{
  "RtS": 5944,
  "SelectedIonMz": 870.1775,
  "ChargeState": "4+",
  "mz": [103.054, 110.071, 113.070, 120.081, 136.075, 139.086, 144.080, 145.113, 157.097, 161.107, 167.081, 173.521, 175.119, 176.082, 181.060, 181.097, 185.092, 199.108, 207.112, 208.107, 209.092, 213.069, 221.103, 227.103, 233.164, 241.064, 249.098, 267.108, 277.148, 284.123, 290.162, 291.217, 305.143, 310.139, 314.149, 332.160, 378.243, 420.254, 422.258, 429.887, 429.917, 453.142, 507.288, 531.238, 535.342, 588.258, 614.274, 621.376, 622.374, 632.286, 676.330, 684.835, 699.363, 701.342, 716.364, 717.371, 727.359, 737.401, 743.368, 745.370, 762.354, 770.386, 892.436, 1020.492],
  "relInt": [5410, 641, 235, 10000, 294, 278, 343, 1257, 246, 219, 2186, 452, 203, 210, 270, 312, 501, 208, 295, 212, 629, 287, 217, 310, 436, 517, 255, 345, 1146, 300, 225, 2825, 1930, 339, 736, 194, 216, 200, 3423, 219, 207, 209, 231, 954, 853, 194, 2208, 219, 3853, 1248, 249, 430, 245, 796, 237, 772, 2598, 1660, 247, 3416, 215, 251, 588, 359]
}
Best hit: (+144.10)-C(+57.02)PETLFQPSFIGMESAGIHETTYN(+0.98)SIMK(+144.10)
Probability: 0.85
Mods: an iTRAQ 4-plex tag on the N-terminus, carbamidomethylation on C1, deamidation on N24 and an iTRAQ 4-plex tag on K28
Monoisotopic mass: 3476.6546 Da
Mass error: +7.6 ppm
Intensity explained: 74%
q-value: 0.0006
Measured neutral mass: 3476.681 Da
Order taken from the database: P2-E3, P8-I18, H19-Y23
Peak annotations: 110.071 immonium H, 120.081 immonium F, 136.075 immonium Y, 157.097 int. PS-CO, 167.081 int. PS-H2O, 185.092 int. PS, 199.108 int. PE-CO, 209.092 int. PE-H2O, 227.103 int. PE, 249.098 int. HE-H2O, 267.108 int. HE, 277.148 a1, 291.217 y1, 305.143 b1, 314.149 int. PSF-H2O, 332.160 int. PSF, 422.258 y2, 531.238 b3, 535.342 y3, 614.274 b4-H2O, 622.374 y4, 632.286 b4, 684.835 y10(2+), 716.364 int. PETLFQ, 717.371 a5, 727.359 b5-H2O, 737.401 y5, 745.370 b5, 892.436 b6, 1020.492 b7

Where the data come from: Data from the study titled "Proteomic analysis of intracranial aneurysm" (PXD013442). Derived from Homo sapiens. The study examines the proteomic basis of intracranial aneurysm formation, rupture and subsequent cerebral vasospasm. Pooled brain vessel tissue and serum from three patient subgroups with intracranial aneurysm and a control group without cerebrovascular disorder were compared by iTRAQ labelling, with each run holding all four groups. Conditions of this sample: material: brain vessel tissue; groups in itraq mix: control and three intracranial aneurysm subgroups (pooled). Enzyme: trypsin. Precursors were fragmented using HCD; instrument: LTQ Orbitrap.